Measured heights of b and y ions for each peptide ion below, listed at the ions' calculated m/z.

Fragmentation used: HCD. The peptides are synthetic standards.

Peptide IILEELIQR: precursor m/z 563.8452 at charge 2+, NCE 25
900.515=100 y7;
227.175=51 b2;
787.431=31 y6;
658.388=19 y5;
450.761=14 y7^2+;
416.262=8 y3;
529.346=8 y4;
340.259=7 b3;
1013.599=7 y8;
303.178=5 y2;
598.345=4 b5;
175.119=3 y1;
469.302=3 b4;
507.303=3 y8^2+;
711.429=3 b6

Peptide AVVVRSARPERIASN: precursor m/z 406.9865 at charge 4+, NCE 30
485.611=100 y13^3+;
518.634=35 y14^3+;
452.588=6 y12^3+;
171.113=4 b2;
133.061=2 y1;
550.794=1 y10^2+;
786.410=1 y7

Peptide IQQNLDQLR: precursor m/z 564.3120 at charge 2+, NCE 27
886.474=100 y7;
242.150=74 b2;
758.416=38 y6;
531.289=32 y4;
507.770=23 y8^2+;
416.262=15 y3;
644.373=15 y5;
175.119=10 y1;
370.208=10 b3;
288.203=8 y2;
443.741=8 y7^2+;
484.251=4 b4;
1014.533=4 y8;
597.336=3 b5;
379.711=1 y6^2+;
712.362=1 b6

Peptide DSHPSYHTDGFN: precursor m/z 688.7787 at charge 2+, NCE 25
1037.432=100 y9;
340.125=96 b3;
622.752=73 b11^2+;
549.218=52 b10^2+;
587.749=49 y10^2+;
631.265=28 y11^2+;
520.707=21 b9^2+;
133.061=18 y1;
824.332=17 b7;
553.225=11 y5;
280.129=9 y2;
690.284=9 y6;
1040.407=8 b9;
519.220=7 y9^2+;
925.380=7 b8;
1097.428=7 b10;
687.273=6 b6;
337.151=5 y3;
463.194=5 b8^2+;
940.380=5 y8;
1244.497=5 b11;
452.178=4 y4;
524.210=4 b5;
853.348=4 y7;
412.670=2 b7^2+;
437.178=2 b4;
203.066=1 b2;
1174.491=1 y10

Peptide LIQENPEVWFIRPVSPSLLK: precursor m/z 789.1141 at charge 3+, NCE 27
884.511=100 y15^2+;
1006.054=51 y17^2+;
941.533=47 y16^2+;
1070.083=45 y18^2+;
721.930=20 y12^2+;
227.175=17 b2;
355.234=15 b3;
771.464=13 y13^2+;
628.890=9 y11^2+;
484.277=6 b4;
835.985=6 y14^2+;
840.519=6 y8;
260.197=5 y2;
598.320=5 b5;
997.031=5 b17^2+;
1256.772=5 y11;
1442.852=5 y12;
147.113=4 y1;
557.366=3 y5;
644.398=3 y6;
1109.704=3 y10;
498.814=2 y9^2+;
555.356=2 y10^2+;
811.938=2 b13^2+;
1126.625=2 y19^2+;
1053.573=1 b18^2+;
1110.115=1 b19^2+

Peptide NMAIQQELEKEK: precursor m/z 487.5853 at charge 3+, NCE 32
572.814=100 y9^2+;
608.333=96 y10^2+;
246.091=62 b2;
516.272=54 y8^2+;
646.377=53 y5;
903.478=51 y7;
533.293=47 y4;
775.420=46 y6;
404.250=41 y3;
317.128=38 b3;
147.113=35 y1;
1031.537=31 y8;
276.155=28 y2;
673.853=13 y11^2+;
323.692=7 y5^2+;
452.243=7 y7^2+;
430.212=6 b4;
267.150=3 y4^2+;
388.213=3 y6^2+;
1144.621=3 y9;
202.629=1 y3^2+;
558.270=1 b5

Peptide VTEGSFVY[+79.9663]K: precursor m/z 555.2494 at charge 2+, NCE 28
780.333=100 y6;
909.375=91 y7;
201.123=82 b2;
1010.423=67 y8;
390.142=62 y2;
147.113=37 y1;
636.279=32 y4;
489.211=30 y3;
505.715=26 y8^2+;
723.311=23 y5

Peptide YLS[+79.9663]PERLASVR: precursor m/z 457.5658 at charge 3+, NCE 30
464.272=100 y8^2+;
547.771=23 y9^2+;
175.119=15 y1;
277.155=10 b2;
351.224=8 y6^2+;
415.746=6 y7^2+;
545.341=6 y5;
361.219=5 y3;
432.257=5 y4;
444.153=4 b3;
604.313=3 y10^2+

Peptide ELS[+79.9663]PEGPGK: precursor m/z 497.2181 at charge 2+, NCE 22
358.208=100 y4;
584.304=78 y6;
751.302=59 y7;
301.187=35 y3;
243.134=28 b2;
410.132=14 b3;
487.251=14 y5;
376.155=13 y7^2+;
147.113=12 y1;
204.134=12 y2;
432.697=12 y8^2+;
292.656=8 y6^2+;
636.228=4 b5

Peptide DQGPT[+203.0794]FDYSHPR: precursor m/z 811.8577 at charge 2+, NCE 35
659.326=100 y5;
272.172=80 y2;
774.353=56 y6;
921.421=45 y7;
244.093=33 b2;
496.263=28 y4;
409.231=11 y3;
301.114=10 b3;
175.119=7 y1

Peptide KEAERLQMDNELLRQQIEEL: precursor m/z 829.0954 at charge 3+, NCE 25
1113.071=100 b18^2+;
1048.549=67 b17^2+;
992.007=45 b16^2+;
1177.592=33 b19^2+;
132.102=29 y1;
729.356=25 b12^2+;
672.814=22 b11^2+;
1179.092=19 y19^2+;
261.145=18 y2;
1114.571=18 y18^2+;
551.271=17 b9^2+;
863.949=13 b14^2+;
785.898=12 b13^2+;
390.187=11 y3;
915.489=10 y7;
1028.573=10 y8;
927.978=8 b15^2+;
1141.658=6 y9;
608.293=5 b10^2+;
1014.531=5 y16^2+;
936.480=4 y15^2+;
1101.536=4 b9

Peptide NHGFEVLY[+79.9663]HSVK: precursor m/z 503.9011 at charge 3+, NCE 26
629.797=100 y10^2+;
713.302=96 y5;
684.310=67 b6;
252.109=64 b2;
585.242=64 b5;
826.386=63 y6;
413.697=45 y6^2+;
463.231=34 y7^2+;
147.113=31 y1;
470.272=27 y4;
925.454=19 y7;
456.199=18 b4;
333.213=16 y3;
632.761=16 b10^2+;
601.286=13 y9^2+;
698.326=13 y11^2+;
357.155=10 y5^2+;
797.394=7 b7;
235.640=5 y4^2+;
293.124=5 b5^2+;
309.131=5 b3;
527.752=5 y8^2+;
589.245=5 b9^2+;
1040.424=5 b8;
342.659=4 b6^2+